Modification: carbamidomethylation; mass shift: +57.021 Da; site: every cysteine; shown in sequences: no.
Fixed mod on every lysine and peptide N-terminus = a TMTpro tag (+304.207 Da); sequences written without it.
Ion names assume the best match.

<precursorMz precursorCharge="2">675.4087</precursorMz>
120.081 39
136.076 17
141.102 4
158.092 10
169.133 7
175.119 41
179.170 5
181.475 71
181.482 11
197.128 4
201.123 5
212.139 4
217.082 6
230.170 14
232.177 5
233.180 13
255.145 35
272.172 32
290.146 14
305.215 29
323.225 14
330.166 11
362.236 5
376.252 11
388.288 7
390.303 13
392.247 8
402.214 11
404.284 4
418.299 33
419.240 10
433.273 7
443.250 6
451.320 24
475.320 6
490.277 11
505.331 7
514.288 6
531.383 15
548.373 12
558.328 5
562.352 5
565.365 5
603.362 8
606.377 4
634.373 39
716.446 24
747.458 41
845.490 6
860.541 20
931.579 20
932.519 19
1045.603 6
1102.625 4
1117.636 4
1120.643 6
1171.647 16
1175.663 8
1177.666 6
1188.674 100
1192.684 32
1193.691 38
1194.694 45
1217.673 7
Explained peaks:
m/z 175.119: y1 +R
m/z 272.172: y2 +P
m/z 419.240: y3 +F
m/z 490.277: y4 +A
m/z 603.362: y5 +L
m/z 716.446: y6 +I
m/z 845.490: y7 +E
m/z 932.519: y8 +S
m/z 418.299: b1 +L
m/z 505.331: b2 +S
m/z 634.373: b3 +E
m/z 747.458: b4 +I
m/z 860.541: b5 +L
m/z 931.579: b6 +A
m/z 158.092: y1-NH3
m/z 255.145: y2-NH3
m/z 402.214: y3-NH3
m/z 390.303: a1
m/z 606.377: a3
m/z 217.082: internal SE
m/z 330.166: internal SEI
m/z 443.250: internal SEIL
m/z 120.081: imm. F
m/z 305.215: tag ion
Proposed peptides: {"LSEILAFPR": "99%"}
PTMs: only the fixed ones
Molecular formula: C57[13C]7H105N13[15N]2O16
Cleavages seen: 8 of 8

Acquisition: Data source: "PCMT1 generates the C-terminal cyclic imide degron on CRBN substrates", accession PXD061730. Species listed for the study: Homo sapiens and Mus musculus. Sample conditions: run type: fraction series; material: hippocampus; tmt channels: wild type and Crbn knockout mice (4 each); fraction: 7. Proteolysis: trypsin. The instrument in this experiment was Orbitrap Eclipse; ions were fragmented by HCD.